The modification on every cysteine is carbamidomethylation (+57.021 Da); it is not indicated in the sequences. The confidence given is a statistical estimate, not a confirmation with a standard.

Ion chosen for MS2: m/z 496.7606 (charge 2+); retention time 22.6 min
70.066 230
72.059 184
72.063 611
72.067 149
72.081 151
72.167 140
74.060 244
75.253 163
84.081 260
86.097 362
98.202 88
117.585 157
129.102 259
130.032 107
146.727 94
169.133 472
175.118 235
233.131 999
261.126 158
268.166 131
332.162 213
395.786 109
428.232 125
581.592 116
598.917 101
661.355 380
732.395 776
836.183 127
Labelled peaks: 233.131 a2+ | 732.395 y8+ | 661.355 y7+ | 86.097 L/I immonium | 74.060 T immonium | 175.118 y1+ | 332.162 b3+ | 261.126 b2+ | 268.166 b3-CH4SO+
Match: M[+15.9949]IAGTGLASR
Est. probability: 0.90
PTMs: oxidation on M1
Chemical formula: C40H73N13O14S
Monoisotopic mass: 991.5121 Da
Cleavages seen: 3 of 9
From protein: Pseudouridine synthase (rluB, A0A0K2G9Z3)
Taxon: Nitrospira moscoviensis
Precursor neutral mass: 991.507 Da
Order taken from the database: M1-I2, G4-S9

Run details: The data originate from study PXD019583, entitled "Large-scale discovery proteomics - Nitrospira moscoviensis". Taxonomy: Nitrospira moscoviensis. Conditions of this sample: run type: fraction series; strain: M-1; genome: NZ_CP011801.1; material: cells; medium: NOB mineral salts medium with nitrite; setting: membrane bioreactor, steady state; extract: soluble protein fraction, high pH reversed-phase fractionated; fraction: high pH fraction 5. Digestion was done with trypsin. Note that the instrument was Q Exactive.